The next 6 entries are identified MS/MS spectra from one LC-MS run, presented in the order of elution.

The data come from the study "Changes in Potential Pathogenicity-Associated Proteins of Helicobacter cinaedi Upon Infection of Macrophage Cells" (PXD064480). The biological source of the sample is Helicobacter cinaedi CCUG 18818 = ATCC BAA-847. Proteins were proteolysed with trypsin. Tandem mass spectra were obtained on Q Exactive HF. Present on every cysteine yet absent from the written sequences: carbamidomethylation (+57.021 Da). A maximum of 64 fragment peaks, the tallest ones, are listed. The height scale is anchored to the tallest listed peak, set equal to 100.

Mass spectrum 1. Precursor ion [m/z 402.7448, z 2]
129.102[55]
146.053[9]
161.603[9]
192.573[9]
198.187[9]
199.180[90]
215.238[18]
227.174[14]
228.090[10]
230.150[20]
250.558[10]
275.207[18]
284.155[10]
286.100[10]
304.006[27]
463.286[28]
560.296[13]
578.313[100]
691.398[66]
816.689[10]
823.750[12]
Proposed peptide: LLDSTKK
Probability correct: 99%
Mass error: -0.3 ppm
Bond coverage: 4 of 6
Order not fixed by the main ion series: S4-T5
Identified fragments:
129.102[55] = y1-H2O
146.053[9] = unknown
161.603[9] = unknown
192.573[9] = unknown
198.187[9] = unknown
199.180[90] = a2
215.238[18] = unknown
227.174[14] = b2
228.090[10] = unknown
230.150[20] = internal-TK
250.558[10] = unknown
275.207[18] = y2
284.155[10] = unknown
286.100[10] = unknown
304.006[27] = unknown
463.286[28] = y4
560.296[13] = y5-H2O
578.313[100] = y5
691.398[66] = y6
816.689[10] = unknown
823.750[12] = unknown

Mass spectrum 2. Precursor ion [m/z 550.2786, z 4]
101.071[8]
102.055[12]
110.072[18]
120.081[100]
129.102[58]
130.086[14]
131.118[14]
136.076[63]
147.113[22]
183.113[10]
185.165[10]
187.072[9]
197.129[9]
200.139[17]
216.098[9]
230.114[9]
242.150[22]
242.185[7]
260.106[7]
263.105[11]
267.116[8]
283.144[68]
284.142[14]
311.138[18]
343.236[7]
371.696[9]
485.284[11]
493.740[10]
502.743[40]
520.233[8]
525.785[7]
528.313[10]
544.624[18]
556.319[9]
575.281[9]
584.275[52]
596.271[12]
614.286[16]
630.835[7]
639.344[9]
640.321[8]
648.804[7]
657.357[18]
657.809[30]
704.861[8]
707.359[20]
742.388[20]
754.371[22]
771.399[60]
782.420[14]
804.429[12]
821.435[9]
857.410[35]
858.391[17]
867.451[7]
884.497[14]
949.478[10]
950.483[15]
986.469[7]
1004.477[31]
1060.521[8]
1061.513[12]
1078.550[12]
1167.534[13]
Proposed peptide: KLTQGENIFYFDKENSHK
Probability correct: 99%
Mass error: +2.2 ppm
Bond coverage: 12 of 17
Order not fixed by the main ion series: K1-L2, Q4-G5, E14-H17
Identified fragments:
101.071[8] = immonium Q
102.055[12] = immonium E
110.072[18] = immonium H
120.081[100] = immonium F
129.102[58] = y1-H2O
130.086[14] = y1-NH3
131.118[14] = unknown
136.076[63] = immonium Y
147.113[22] = y1
183.113[10] = unknown
185.165[10] = unknown
187.072[9] = internal-GE
197.129[9] = unknown
200.139[17] = unknown
216.098[9] = unknown
230.114[9] = internal-TQ
242.150[22] = unknown
242.185[7] = b2
260.106[7] = unknown
263.105[11] = unknown
267.116[8] = unknown
283.144[68] = internal-FY-CO
284.142[14] = unknown
311.138[18] = internal-FY
343.236[7] = b3
371.696[9] = y6++
485.284[11] = unknown
493.740[10] = y8-H2O++
502.743[40] = y8++
520.233[8] = unknown
525.785[7] = unknown
528.313[10] = b5
544.624[18] = unknown
556.319[9] = unknown
575.281[9] = unknown
584.275[52] = y9++
596.271[12] = y5-H2O
614.286[16] = y5
630.835[7] = unknown
639.344[9] = b6-H2O
640.321[8] = unknown
648.804[7] = y10-H2O++
657.357[18] = b6
657.809[30] = y10++
704.861[8] = unknown
707.359[20] = unknown
742.388[20] = y6
754.371[22] = b7-NH3
771.399[60] = b7
782.420[14] = unknown
804.429[12] = unknown
821.435[9] = unknown
857.410[35] = y7
858.391[17] = unknown
867.451[7] = b8-NH3
884.497[14] = unknown
949.478[10] = unknown
950.483[15] = unknown
986.469[7] = y8-H2O
1004.477[31] = y8
1060.521[8] = unknown
1061.513[12] = unknown
1078.550[12] = unknown
1167.534[13] = y9

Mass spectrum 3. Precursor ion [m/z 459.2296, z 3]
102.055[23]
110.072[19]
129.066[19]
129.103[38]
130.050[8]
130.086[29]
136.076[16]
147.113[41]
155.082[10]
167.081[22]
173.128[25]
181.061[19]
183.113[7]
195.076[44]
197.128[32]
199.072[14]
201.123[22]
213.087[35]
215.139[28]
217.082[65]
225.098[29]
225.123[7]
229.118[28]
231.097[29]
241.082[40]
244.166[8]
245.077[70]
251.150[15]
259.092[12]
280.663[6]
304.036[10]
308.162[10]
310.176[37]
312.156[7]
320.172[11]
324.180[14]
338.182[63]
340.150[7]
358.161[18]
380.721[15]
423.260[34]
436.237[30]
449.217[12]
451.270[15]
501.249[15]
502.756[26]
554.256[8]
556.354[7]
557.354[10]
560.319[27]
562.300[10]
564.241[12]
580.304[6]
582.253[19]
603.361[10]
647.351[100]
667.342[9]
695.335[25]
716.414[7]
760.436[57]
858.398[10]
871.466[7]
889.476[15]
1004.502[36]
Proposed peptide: EEIDEISHLYK
Probability correct: 99%
Mass error: +0.2 ppm
Bond coverage: 9 of 10
Order not fixed by the main ion series: none
Identified fragments:
102.055[23] = a1
110.072[19] = immonium H
129.066[19] = unknown
129.103[38] = y1-H2O
130.050[8] = unknown
130.086[29] = y1-NH3
136.076[16] = immonium Y
147.113[41] = y1
155.082[10] = unknown
167.081[22] = unknown
173.128[25] = internal-IS-CO
181.061[19] = unknown
183.113[7] = internal-IS-H2O
195.076[44] = unknown
197.128[32] = unknown
199.072[14] = unknown
201.123[22] = internal-IS
213.087[35] = unknown
215.139[28] = unknown
217.082[65] = internal-DE-CO
225.098[29] = internal-SH
225.123[7] = unknown
229.118[28] = internal-ID
231.097[29] = a2
241.082[40] = b2-H2O
244.166[8] = unknown
245.077[70] = internal-DE
251.150[15] = internal-HL
259.092[12] = b2
280.663[6] = y4++
304.036[10] = unknown
308.162[10] = unknown
310.176[37] = y2
312.156[7] = unknown
320.172[11] = internal-ISH-H2O
324.180[14] = y5++
338.182[63] = internal-ISH
340.150[7] = internal-EID-H2O
358.161[18] = internal-EID
380.721[15] = y6++
423.260[34] = y3
436.237[30] = y7-H2O++
449.217[12] = unknown
451.270[15] = unknown
501.249[15] = internal-SHLY
502.756[26] = y8++
554.256[8] = unknown
556.354[7] = unknown
557.354[10] = unknown
560.319[27] = y4
562.300[10] = unknown
564.241[12] = unknown
580.304[6] = unknown
582.253[19] = unknown
603.361[10] = unknown
647.351[100] = y5
667.342[9] = unknown
695.335[25] = unknown
716.414[7] = unknown
760.436[57] = y6
858.398[10] = unknown
871.466[7] = y7-H2O
889.476[15] = y7
1004.502[36] = y8

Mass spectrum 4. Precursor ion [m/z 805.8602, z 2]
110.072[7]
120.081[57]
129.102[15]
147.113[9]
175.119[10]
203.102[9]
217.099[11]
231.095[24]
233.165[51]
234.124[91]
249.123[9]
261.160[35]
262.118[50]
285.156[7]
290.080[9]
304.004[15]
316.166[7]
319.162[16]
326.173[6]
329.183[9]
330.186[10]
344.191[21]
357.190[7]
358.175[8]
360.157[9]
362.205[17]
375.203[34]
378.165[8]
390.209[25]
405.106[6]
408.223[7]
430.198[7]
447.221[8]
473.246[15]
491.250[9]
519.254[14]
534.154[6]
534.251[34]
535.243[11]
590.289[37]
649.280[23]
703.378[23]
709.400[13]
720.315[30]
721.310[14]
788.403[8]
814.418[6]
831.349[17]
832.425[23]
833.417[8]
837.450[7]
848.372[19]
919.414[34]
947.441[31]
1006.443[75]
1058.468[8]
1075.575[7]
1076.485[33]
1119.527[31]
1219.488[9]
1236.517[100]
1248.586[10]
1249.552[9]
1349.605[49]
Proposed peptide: NFICEDEIAESQR
Probability correct: 99%
Mass error: +1.0 ppm
Bond coverage: 10 of 12
Order not fixed by the main ion series: N1-F2, S11-Q12
Identified fragments:
110.072[7] = unknown
120.081[57] = immonium F
129.102[15] = unknown
147.113[9] = unknown
175.119[10] = y1
203.102[9] = unknown
217.099[11] = unknown
231.095[24] = unknown
233.165[51] = unknown
234.124[91] = a2
249.123[9] = unknown
261.160[35] = unknown
262.118[50] = b2
285.156[7] = unknown
290.080[9] = internal-CE
304.004[15] = unknown
316.166[7] = unknown
319.162[16] = unknown
326.173[6] = unknown
329.183[9] = unknown
330.186[10] = unknown
344.191[21] = unknown
357.190[7] = b3-H2O
358.175[8] = b3-NH3
360.157[9] = unknown
362.205[17] = unknown
375.203[34] = b3
378.165[8] = unknown
390.209[25] = y3
405.106[6] = internal-CED
408.223[7] = unknown
430.198[7] = unknown
447.221[8] = unknown
473.246[15] = unknown
491.250[9] = unknown
519.254[14] = y4
534.154[6] = internal-CEDE
534.251[34] = unknown
535.243[11] = b4
590.289[37] = y5
649.280[23] = unknown
703.378[23] = y6
709.400[13] = unknown
720.315[30] = unknown
721.310[14] = unknown
788.403[8] = unknown
814.418[6] = y7-H2O
831.349[17] = unknown
832.425[23] = y7
833.417[8] = unknown
837.450[7] = unknown
848.372[19] = unknown
919.414[34] = unknown
947.441[31] = y8
1006.443[75] = unknown
1058.468[8] = y9-H2O
1075.575[7] = unknown
1076.485[33] = y9
1119.527[31] = unknown
1219.488[9] = y10-NH3
1236.517[100] = y10
1248.586[10] = unknown
1249.552[9] = unknown
1349.605[49] = y11
Probable co-eluting peptide: LFTELSAQADSQGDK/2 at m/z 805.39, with y1 = 147.113, b2 = 261.160, y3 = 319.162, y4 = 447.221, b4 = 491.250, y5 = 534.251, y6 = 649.280, y7 = 720.315, y8 = 848.372, y9 = 919.414, y10 = 1006.443, y11 = 1119.527

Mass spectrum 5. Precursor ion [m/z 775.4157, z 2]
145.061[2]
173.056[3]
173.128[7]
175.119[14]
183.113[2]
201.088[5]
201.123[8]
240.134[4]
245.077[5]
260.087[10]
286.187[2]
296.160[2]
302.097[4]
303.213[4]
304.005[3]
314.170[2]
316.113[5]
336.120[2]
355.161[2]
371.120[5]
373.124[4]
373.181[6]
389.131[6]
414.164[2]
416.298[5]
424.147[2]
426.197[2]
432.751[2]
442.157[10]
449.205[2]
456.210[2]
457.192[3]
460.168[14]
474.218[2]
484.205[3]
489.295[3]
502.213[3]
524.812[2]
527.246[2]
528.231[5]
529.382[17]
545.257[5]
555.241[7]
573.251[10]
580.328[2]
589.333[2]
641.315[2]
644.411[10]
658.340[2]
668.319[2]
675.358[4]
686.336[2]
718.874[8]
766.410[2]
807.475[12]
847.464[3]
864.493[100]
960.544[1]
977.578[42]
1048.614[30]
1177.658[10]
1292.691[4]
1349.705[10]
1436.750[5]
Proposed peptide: LSGDEAIGYDIIKR
Probability correct: 99%
Mass error: +1.3 ppm
Bond coverage: 13 of 13
Order not fixed by the main ion series: none
Identified fragments:
145.061[2] = internal-SG
173.056[3] = internal-GD
173.128[7] = a2
175.119[14] = y1
183.113[2] = b2-H2O
201.088[5] = internal-EA
201.123[8] = b2
240.134[4] = b3-H2O
245.077[5] = internal-DE
260.087[10] = internal-SGD
286.187[2] = y2-NH3
296.160[2] = internal-EAI-H2O
302.097[4] = internal-GDE
303.213[4] = y2
304.005[3] = unknown
314.170[2] = internal-EAI
316.113[5] = internal-DEA
336.120[2] = internal-GYD
355.161[2] = b4-H2O
371.120[5] = unknown
373.124[4] = unknown
373.181[6] = unknown
389.131[6] = internal-SGDE
414.164[2] = unknown
416.298[5] = y3
424.147[2] = unknown
426.197[2] = unknown
432.751[2] = y7++
442.157[10] = unknown
449.205[2] = internal-IGYD
456.210[2] = unknown
457.192[3] = unknown
460.168[14] = unknown
474.218[2] = a5
484.205[3] = b5-H2O
489.295[3] = y8++
502.213[3] = b5
524.812[2] = y9++
527.246[2] = unknown
528.231[5] = unknown
529.382[17] = y4
545.257[5] = a6
555.241[7] = b6-H2O
573.251[10] = b6
580.328[2] = y10-H2O++
589.333[2] = y10++
641.315[2] = unknown
644.411[10] = y5
658.340[2] = a7
668.319[2] = b7-H2O
675.358[4] = y12++
686.336[2] = b7
718.874[8] = y13++
766.410[2] = prec-H2O++
807.475[12] = y6
847.464[3] = y7-NH3
864.493[100] = y7
960.544[1] = y8-NH3
977.578[42] = y8
1048.614[30] = y9
1177.658[10] = y10
1292.691[4] = y11
1349.705[10] = y12
1436.750[5] = y13

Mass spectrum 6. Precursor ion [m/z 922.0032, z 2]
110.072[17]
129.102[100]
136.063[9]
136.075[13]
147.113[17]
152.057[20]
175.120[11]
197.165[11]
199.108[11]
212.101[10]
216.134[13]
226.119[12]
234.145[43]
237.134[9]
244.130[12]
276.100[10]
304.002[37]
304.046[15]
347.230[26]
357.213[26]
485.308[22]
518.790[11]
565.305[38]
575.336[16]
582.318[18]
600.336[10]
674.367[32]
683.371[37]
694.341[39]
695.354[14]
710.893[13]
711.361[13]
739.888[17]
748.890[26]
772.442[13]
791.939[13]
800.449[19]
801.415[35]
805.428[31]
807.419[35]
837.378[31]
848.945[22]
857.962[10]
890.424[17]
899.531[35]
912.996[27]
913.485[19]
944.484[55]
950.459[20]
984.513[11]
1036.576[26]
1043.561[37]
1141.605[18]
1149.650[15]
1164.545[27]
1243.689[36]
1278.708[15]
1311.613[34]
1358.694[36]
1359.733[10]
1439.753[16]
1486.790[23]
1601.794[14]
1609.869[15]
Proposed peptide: KIDKDSIVHIESMLSK
Probability correct: 99%
Mass error: -0.1 ppm
Bond coverage: 14 of 15
Order not fixed by the main ion series: S6-I7
Identified fragments:
110.072[17] = immonium H
129.102[100] = y1-H2O
136.063[9] = unknown
136.075[13] = unknown
147.113[17] = y1
152.057[20] = unknown
175.120[11] = unknown
197.165[11] = unknown
199.108[11] = unknown
212.101[10] = unknown
216.134[13] = y2-H2O
226.119[12] = unknown
234.145[43] = y2
237.134[9] = internal-VH
244.130[12] = internal-DK
276.100[10] = unknown
304.002[37] = unknown
304.046[15] = unknown
347.230[26] = y3
357.213[26] = b3
485.308[22] = b4
518.790[11] = b9++
565.305[38] = y5
575.336[16] = b10++
582.318[18] = b5-H2O
600.336[10] = b5
674.367[32] = b12-H2O++
683.371[37] = b12++
694.341[39] = y6
695.354[14] = unknown
710.893[13] = unknown
711.361[13] = unknown
739.888[17] = b13-H2O++
748.890[26] = b13++
772.442[13] = unknown
791.939[13] = unknown
800.449[19] = b7
801.415[35] = y14++
805.428[31] = b14++
807.419[35] = y7
837.378[31] = unknown
848.945[22] = b15++
857.962[10] = y15++
890.424[17] = unknown
899.531[35] = b8
912.996[27] = prec-H2O++
913.485[19] = prec-NH3++
944.484[55] = y8
950.459[20] = unknown
984.513[11] = unknown
1036.576[26] = b9
1043.561[37] = y9
1141.605[18] = unknown
1149.650[15] = b10
1164.545[27] = unknown
1243.689[36] = y11
1278.708[15] = b11
1311.613[34] = unknown
1358.694[36] = y12
1359.733[10] = unknown
1439.753[16] = unknown
1486.790[23] = y13
1601.794[14] = y14
1609.869[15] = b14